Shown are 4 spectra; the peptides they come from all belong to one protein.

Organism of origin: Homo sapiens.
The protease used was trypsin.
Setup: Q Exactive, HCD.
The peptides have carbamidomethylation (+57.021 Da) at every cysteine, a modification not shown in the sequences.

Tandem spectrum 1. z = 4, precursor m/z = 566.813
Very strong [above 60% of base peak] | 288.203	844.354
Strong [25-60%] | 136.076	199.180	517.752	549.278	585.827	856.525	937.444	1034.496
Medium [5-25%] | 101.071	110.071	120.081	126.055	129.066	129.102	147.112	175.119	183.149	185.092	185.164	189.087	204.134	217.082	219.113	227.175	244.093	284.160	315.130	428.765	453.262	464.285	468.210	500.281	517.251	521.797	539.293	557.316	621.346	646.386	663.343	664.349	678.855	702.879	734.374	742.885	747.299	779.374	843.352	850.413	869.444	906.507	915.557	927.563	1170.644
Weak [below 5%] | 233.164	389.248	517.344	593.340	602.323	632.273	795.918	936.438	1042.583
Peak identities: y1 (147.112); y2 (204.134); y4 (389.248); y5 (517.344); y6 (646.386); y8 (856.525); y8++ (428.765); y9 (927.563); y9++ (464.285); y10 (1042.583); y10++ (521.797); y11++ (557.316); y12 (1170.644); y12++ (585.827); y13++ (621.346); y14++ (702.879); b2 (227.175); y1-H2O (129.102); a2 (199.180); internal GAD (244.093); internal AGAD (315.130); imm(F) (120.081); imm(Y) (136.076)
Proposed sequence: LLSTLFANYAGADAPIEKGKGK [99%]

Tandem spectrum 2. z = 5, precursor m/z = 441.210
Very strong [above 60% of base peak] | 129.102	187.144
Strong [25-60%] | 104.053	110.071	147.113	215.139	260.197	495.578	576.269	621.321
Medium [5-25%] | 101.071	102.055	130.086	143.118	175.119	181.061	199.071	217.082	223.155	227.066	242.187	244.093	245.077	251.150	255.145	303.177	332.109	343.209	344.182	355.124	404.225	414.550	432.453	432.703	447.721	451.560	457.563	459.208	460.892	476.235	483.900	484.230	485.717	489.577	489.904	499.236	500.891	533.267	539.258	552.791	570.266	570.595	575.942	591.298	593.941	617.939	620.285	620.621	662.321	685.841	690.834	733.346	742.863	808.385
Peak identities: y1 (175.119); y2 (303.177); y3 (404.225); y4 (533.267); y6 (733.346); y9++ (552.791); y10++ (621.321); y10+++ (414.550); y11++ (685.841); y11+++ (457.563); y12++ (742.863); y12+++ (495.578); y13++ (808.385); y13+++ (539.258); y15+++ (620.285); b2 (215.139); b3 (344.182); b4 (459.208); a2 (187.144); internal ED-CO (217.082); internal ED-H2O (227.066); internal DQ (244.093); internal ED (245.077); imm(Q) (101.071); imm(E) (102.055); imm(M) (104.053); imm(H) (110.071); y15+++ isotope (620.621)
Proposed sequence: TLEDQMNEHRSKAEETQR [99%]

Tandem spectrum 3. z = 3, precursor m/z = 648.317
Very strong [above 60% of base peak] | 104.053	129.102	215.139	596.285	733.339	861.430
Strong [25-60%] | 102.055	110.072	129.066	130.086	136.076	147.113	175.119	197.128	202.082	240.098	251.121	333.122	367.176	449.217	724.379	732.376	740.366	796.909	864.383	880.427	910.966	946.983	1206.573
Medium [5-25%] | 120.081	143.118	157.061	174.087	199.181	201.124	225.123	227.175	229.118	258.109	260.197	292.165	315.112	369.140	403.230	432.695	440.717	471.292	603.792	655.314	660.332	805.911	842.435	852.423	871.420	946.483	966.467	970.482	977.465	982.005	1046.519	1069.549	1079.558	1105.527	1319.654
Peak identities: y1 (147.113); y4 (449.217); y5 (596.285); y6 (733.339); y6++ (367.176); y7 (864.383); y7++ (432.695); y8 (977.465); y10 (1105.527); y11 (1206.573); y11++ (603.792); y12 (1319.654); y12++ (660.332); y13++ (724.379); y14++ (805.911); b2 (202.082); b3 (333.122); b9 (966.467); b10 (1079.558); y1-H2O (129.102); y1-NH3 (130.086); y14-H2O++ (796.909); b3-H2O (315.112); a2 (174.087); internal GA (129.066); internal LT-H2O (197.128); internal LT (215.139); internal YK (292.165); imm(M) (104.053); imm(H) (110.072); imm(F) (120.081); imm(Y) (136.076)
Proposed sequence: NSMYKLTGAIMHFGNMK [99%]

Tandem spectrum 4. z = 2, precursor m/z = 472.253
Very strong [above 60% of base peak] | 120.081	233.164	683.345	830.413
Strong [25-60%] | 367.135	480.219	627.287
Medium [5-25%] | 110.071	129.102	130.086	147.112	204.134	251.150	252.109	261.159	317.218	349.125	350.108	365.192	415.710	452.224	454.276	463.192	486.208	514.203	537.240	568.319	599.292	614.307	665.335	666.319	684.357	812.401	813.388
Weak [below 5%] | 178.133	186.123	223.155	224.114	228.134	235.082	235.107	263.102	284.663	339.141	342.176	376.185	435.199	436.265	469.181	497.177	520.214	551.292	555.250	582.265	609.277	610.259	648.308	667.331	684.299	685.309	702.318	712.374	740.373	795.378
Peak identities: y1 (147.112); y2 (204.134); y3 (317.218); y4 (454.276); y5 (568.319); y5++ (284.663); y6 (683.345); y6++ (342.176); y7 (830.413); y7++ (415.710); b2 (261.159); b3 (376.185); b5 (627.287); b6 (740.373); y1-H2O (129.102); y1-NH3 (130.086); y2-H2O (186.123); y4-H2O (436.265); y5-NH3 (551.292); y6-H2O (665.335); y6-NH3 (666.319); y7-H2O (812.401); y7-NH3 (813.388); b5-H2O (609.277); b5-NH3 (610.259); a2 (233.164); a5 (599.292); a6 (712.374); internal HL-CO (223.155); internal NH-CO (224.114); internal FD-CO (235.107); internal HL (251.150); internal NH (252.109); internal FD (263.102); internal NHL (365.192); internal DNH (367.135); internal DNHL (480.219); internal FDNH (514.203); imm(H) (110.071); imm(F) (120.081)
Proposed sequence: LFDNHLGK [99%]

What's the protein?
Myosin-7 (MYH7, P12883).